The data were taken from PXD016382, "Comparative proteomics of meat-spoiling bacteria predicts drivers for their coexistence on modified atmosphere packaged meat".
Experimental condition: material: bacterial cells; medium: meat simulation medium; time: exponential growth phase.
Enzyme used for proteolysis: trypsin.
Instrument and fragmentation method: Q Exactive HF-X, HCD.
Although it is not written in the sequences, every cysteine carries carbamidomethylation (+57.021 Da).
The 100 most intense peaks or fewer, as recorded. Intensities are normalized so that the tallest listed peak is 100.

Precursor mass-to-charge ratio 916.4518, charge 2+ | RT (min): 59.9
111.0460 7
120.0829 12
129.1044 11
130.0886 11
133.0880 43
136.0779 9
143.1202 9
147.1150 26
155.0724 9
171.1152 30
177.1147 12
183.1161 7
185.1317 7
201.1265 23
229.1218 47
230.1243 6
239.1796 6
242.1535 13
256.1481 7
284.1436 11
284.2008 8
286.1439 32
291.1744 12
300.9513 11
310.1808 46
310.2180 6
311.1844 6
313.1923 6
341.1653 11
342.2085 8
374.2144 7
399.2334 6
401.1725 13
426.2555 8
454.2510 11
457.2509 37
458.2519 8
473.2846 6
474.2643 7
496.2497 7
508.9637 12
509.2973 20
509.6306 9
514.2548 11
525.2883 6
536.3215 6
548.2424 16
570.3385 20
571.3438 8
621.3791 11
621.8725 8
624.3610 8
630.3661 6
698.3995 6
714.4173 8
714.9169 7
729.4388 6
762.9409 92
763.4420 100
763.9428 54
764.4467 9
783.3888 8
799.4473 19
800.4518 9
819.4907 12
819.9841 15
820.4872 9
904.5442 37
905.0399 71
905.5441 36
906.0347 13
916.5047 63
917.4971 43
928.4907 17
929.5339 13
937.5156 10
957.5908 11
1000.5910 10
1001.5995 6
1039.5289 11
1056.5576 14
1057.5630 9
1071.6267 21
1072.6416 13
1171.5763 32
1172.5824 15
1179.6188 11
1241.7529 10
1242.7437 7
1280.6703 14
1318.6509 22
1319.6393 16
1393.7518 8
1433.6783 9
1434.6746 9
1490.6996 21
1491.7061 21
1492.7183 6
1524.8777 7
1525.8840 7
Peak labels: 147.1150 (y1), 310.1808 (y2), 457.2509 (y3), 570.3385 (y4), 698.3995 (y5), 799.4473 (y6), 928.4907 (y7), 1056.5576 (y8), 1171.5763 (y9), 1318.6509 (y10), 1433.6783 (y11), 1490.6996 (y12), 229.1218 (b2), 342.2085 (b3), 399.2334 (b4), 514.2548 (b5), 129.1044 (y1-18), 130.0886 (y1-17), 1039.5289 (y8-17), 496.2497 (b5-18), 201.1265 (a2), 286.1439 (internal DLG), 401.1725 (internal DLGD), 120.0829 (F immonium), 136.0779 (Y immonium), 230.1243 (b2 13C), 311.1844 (y2 13C), 458.2519 (y3 13C), 571.3438 (y4 13C), 800.4518 (y6 13C), 1057.5630 (y8 13C), 1172.5824 (y9 13C), 1434.6746 (y11 13C), 1491.7061 (y12 13C), 1492.7183 (y12 13C2)
Peptide call: LDLGDFDQETQLFYK (confidence 99%)
Formula: C84H122N18O28; Calculated monoisotopic mass: 1830.8676 Da; Precursor mass error: +11.7 ppm; Intensity explained: 34%; Backbone bonds with an ion: 13 of 14; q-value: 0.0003; From protein: Phospholipase A2-like central domain-containing protein (BTBSAS_310003, A0A2X0RXP2); Position in protein: 44-58; Species: Brochothrix thermosphacta; Precursor neutral mass: 1830.889 Da